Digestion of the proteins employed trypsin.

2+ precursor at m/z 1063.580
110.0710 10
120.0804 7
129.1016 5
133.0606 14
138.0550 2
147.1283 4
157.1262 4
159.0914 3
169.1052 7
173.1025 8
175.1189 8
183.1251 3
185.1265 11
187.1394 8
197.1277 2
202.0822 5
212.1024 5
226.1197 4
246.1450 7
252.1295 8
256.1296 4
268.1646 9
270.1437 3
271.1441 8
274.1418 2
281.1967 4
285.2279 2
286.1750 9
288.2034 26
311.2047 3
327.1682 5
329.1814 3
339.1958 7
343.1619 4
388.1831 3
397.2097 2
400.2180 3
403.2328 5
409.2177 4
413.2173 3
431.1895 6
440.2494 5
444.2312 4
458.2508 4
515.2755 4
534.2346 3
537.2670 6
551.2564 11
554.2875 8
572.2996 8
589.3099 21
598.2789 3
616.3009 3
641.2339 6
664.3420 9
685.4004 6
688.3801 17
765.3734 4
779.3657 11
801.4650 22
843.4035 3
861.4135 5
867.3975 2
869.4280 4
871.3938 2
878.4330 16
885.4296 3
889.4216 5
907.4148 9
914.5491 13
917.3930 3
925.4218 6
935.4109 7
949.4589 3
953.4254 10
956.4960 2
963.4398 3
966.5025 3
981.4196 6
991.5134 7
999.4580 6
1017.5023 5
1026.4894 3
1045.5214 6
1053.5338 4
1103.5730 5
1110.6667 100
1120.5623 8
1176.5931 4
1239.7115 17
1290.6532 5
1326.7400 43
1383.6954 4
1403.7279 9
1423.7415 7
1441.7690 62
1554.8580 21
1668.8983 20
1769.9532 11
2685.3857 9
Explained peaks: 159.0914 -> immonium W; 175.1189 -> y1; 185.1265 -> b2; 197.1277 -> internal PV; 256.1296 -> internal TAT-H2O; 268.1646 -> b3-H2O; 274.1418 -> internal TAT; 286.1750 -> b3; 288.2034 -> y2; 329.1814 -> internal TNL; 343.1619 -> internal NLD; 388.1831 -> internal TATN; 400.2180 -> internal ATNL; 403.2328 -> y3; 440.2494 -> b5-H2O; 554.2875 -> b6-H2O; 572.2996 -> b6; 589.3099 -> y4; 688.3801 -> y5; 801.4650 -> y6; 869.4280 -> b9-H2O; 914.5491 -> y7; 999.4580 -> b10-NH3; 1110.6667 -> y9; 1239.7115 -> y10; 1326.7400 -> y11; 1423.7415 -> y12-H2O; 1441.7690 -> y12; 1554.8580 -> y13; 1668.8983 -> y14; 1769.9532 -> y15
Candidates, best first: {"IATATNLDSEPVILVWDLR": "firm"}
Mods: none
Intensity explained: 56%
Cleavages seen: 16 of 18
Precursor neutral mass: 2125.145 Da